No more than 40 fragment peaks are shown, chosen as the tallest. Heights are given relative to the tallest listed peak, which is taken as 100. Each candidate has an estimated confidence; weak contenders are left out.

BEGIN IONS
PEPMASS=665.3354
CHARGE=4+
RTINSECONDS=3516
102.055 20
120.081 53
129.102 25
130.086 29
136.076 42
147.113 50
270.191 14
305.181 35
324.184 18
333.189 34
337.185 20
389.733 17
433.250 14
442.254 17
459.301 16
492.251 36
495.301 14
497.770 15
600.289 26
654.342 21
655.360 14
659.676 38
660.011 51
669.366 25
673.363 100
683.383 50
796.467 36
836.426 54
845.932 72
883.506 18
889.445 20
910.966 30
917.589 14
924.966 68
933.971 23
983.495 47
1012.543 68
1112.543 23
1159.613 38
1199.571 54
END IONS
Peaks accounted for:
| m/z | ion |
|---|---|
| 147.113 | y1 |
| 130.086 | y1-NH3 |
| 129.102 | y1-H2O |
| 669.366 | b6 |
| 102.055 | immonium E |
| 459.301 | y8++ |
| 917.589 | y8 |
Rank 1: IVRGDQPGASGDNDDDEPPPLPRLK
Probability: 60%
Another precursor seems to contribute: RIPQSTLSEFYPRDSAK (3+, m/z 665.68): b2 270.191, y3 305.181, b4 495.301, y6 673.363, b6 683.383, b7 796.467, y7 836.426, b8 883.506, y8 983.495, b9 1012.543, y9 1112.543, b10 1159.613, y10 1199.571

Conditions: This sample is of Mus musculus origin. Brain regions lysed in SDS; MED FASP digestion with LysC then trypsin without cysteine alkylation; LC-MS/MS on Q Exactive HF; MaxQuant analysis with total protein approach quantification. The sample: strain: C57BL/10J; extract: SDS lysate, MED FASP LysC and trypsin digest. The digesting enzyme was trypsin. The fragmentation method was HCD, and the measurements were made on Q Exactive HF.